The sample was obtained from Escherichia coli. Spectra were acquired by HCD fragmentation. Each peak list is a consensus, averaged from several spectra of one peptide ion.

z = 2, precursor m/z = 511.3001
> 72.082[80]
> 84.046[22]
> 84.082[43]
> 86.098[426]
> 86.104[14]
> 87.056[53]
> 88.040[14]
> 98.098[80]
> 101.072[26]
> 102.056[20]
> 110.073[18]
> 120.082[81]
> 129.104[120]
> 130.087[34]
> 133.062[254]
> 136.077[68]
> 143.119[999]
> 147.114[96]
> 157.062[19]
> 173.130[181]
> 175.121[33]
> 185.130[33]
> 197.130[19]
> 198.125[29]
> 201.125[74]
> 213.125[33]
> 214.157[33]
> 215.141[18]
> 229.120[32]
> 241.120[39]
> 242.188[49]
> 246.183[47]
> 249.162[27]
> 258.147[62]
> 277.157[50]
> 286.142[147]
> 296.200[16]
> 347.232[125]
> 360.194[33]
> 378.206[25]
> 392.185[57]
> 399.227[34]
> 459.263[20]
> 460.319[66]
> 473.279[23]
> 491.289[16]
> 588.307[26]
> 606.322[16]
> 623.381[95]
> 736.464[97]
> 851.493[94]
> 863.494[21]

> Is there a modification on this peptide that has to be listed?
Yes, it carries carbamidomethylation on the N-terminus.

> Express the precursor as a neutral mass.
1020.586 Da, the result of (m/z minus 1.00728) times 2.

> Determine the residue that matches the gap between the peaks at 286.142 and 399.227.
The separation is 113.085, consistent with leucine or isoleucine (L/I) at residue mass 113.084.

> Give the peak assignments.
[(72.082, "imm(V)"), (84.082, "imm(K-NH3)"), (86.098, "imm(L/I)"), (88.040, "imm(D)"), (129.104, "y1-H2O"), (130.087, "y1-NH3"), (136.077, "imm(Y)"), (143.119, "a1"), (147.114, "y1"), (173.130, "internal TV-CO"), (197.130, "internal IT-H2O"), (201.125, "internal TV"), (215.141, "internal IT"), (229.120, "internal DL"), (246.183, "y2"), (249.162, "internal LY-CO"), (258.147, "a2"), (277.157, "internal LY"), (286.142, "b2"), (347.232, "y3"), (360.194, "internal YIT-H2O"), (378.206, "internal YIT"), (392.185, "internal DLY"), (399.227, "b3"), (460.319, "y4"), (491.289, "internal LYIT"), (623.381, "y5"), (736.464, "y6"), (851.493, "y7")]

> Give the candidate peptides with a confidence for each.
* [Carbamidomethyl]-LDLYITVK, near certain

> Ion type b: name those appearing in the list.
b2 and b3.

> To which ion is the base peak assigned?
m/z 143.119: a1, the first residue (L), charge 1+, minus CO.

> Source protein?
Small ribosomal subunit protein uS9 (rpsI, P0A7X3), residues 61 to 68.

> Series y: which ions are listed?
y1, y2, y3, y4, y5, y6 and y7.